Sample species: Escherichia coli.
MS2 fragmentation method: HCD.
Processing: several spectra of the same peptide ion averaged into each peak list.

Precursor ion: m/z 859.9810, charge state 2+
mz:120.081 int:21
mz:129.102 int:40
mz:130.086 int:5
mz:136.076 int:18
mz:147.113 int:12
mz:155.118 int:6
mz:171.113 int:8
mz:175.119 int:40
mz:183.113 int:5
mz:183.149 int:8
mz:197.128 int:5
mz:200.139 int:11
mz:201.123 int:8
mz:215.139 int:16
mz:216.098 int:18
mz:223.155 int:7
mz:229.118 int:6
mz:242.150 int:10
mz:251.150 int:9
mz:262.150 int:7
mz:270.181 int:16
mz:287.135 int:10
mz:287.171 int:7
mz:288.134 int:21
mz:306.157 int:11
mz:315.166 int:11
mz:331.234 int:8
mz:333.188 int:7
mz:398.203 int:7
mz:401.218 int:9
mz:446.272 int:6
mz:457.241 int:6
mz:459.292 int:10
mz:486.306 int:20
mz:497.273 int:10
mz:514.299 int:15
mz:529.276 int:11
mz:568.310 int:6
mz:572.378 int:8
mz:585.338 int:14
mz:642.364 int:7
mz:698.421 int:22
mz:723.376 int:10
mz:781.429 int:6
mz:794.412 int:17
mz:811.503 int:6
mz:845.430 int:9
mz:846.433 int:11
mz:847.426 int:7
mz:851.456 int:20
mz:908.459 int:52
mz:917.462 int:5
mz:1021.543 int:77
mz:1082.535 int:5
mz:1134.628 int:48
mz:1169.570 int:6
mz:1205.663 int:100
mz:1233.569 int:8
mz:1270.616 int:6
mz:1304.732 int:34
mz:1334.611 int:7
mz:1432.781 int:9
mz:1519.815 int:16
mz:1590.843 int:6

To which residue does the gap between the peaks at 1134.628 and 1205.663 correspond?
The spacing comes out at 71.035. That corresponds to alanine (A), residue mass 71.037.

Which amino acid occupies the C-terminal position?
It is arginine (R).

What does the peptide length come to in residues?
Length: 16 residues.

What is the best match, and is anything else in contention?
* KASQVAILNANYIASR 0.99

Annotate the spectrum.
136.076 immonium Y, 171.113 internal VA, 175.119 y1, 183.113 b2-17, 200.139 b2, 216.098 internal SQ, 262.150 y2, 287.135 internal ASQ, 287.171 b3, 315.166 internal SQV, 333.188 y3, 398.203 b4-17, 446.272 y4, 486.306 a5, 497.273 b5-17, 514.299 b5, 568.310 b6-17, 585.338 b6, 698.421 b7, 723.376 y6, 794.412 y7, 811.503 b8, 908.459 y8, 1021.543 y9, 1134.628 y10, 1205.663 y11, 1304.732 y12, 1432.781 y13, 1519.815 y14, 1590.843 y15

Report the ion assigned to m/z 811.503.
It is b8 at m/z 811.503: the first 8 residues (KASQVAIL), charge 1+.